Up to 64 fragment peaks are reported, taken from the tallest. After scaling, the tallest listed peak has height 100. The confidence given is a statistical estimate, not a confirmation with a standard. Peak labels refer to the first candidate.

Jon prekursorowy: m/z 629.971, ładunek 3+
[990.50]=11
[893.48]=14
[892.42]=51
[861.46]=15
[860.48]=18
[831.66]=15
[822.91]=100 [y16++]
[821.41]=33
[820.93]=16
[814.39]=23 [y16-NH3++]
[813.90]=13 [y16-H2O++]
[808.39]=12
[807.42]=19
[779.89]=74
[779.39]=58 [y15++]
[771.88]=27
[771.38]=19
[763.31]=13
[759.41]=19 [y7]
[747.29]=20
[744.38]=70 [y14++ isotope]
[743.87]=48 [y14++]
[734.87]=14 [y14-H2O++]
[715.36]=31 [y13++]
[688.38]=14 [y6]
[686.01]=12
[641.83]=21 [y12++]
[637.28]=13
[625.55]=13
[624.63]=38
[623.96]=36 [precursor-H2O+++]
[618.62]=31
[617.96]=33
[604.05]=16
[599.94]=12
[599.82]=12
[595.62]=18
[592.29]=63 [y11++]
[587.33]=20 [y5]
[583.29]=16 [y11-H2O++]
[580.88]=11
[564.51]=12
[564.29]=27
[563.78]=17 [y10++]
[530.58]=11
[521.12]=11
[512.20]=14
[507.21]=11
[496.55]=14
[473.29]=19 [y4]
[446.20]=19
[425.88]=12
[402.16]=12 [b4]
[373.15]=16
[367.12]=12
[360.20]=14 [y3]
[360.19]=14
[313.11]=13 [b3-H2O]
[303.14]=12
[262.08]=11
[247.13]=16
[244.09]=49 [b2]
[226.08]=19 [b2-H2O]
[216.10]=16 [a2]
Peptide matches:
1. NESAGFVGHETATNIARN | 0.99
Modifications: none
Chemical formula: C78H122N26O29
Share of listed intensity explained: 48%
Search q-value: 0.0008
Protein: Late embryogenesis abundant protein D-34-like isoform X1 (LOC101495601, A0A1S3DX03)
Protein positions: 66-83
Stretches of unproven order: N1-E2, H9-T11, A16-N18

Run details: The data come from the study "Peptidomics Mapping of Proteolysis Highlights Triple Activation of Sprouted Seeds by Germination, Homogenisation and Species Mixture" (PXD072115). For these measurements the instrument was timsTOF Pro.